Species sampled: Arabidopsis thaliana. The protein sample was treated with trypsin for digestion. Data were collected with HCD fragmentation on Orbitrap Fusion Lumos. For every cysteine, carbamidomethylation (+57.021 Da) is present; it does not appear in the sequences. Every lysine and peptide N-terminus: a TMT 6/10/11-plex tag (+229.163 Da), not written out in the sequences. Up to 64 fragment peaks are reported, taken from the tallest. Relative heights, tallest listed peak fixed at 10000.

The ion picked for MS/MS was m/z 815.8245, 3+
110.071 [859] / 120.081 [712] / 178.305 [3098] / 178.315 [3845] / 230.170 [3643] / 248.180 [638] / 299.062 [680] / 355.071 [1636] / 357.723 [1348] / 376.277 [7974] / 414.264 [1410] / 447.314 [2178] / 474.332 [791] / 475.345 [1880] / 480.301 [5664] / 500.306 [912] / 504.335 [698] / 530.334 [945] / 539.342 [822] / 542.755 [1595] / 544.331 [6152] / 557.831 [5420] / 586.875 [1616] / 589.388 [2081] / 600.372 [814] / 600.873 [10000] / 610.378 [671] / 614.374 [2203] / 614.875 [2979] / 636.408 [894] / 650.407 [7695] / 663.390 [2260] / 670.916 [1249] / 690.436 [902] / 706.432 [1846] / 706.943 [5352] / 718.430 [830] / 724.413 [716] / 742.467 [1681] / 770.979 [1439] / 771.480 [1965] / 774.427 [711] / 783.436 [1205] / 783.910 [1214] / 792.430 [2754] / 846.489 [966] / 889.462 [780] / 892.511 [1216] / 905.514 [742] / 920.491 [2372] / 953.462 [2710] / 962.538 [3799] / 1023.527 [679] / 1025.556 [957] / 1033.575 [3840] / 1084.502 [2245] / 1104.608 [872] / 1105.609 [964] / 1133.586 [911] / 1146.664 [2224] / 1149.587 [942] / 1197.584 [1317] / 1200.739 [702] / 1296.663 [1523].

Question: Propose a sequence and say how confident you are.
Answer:
1. KLGSDQLVLAGLESEAK (99%)

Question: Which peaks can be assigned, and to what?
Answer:
* 600.87 = b7^2
* 376.28 = y1
* 650.41 = b8^2
* 544.33 = b6^2
* 480.30 = b5^2
* 706.94 = b9^2
* 1033.58 = y8
* 962.54 = y7
* 230.17 = cleaved tag
* 792.43 = y5
* 663.39 = y4
* 1146.66 = y9
* 447.31 = y2
* 771.48 = b11^2 M+1
* 742.47 = b10^2
* 770.98 = b11^2
* 905.51 = y6
* 774.43 = y5-H2O
* 1200.74 = b7
Likely co-fragmented peptide: GVNPWIEVDGGVTPANAYK [z=3] - b3 500.31, y2 539.34, y3 610.38, b5 783.44, y6 892.51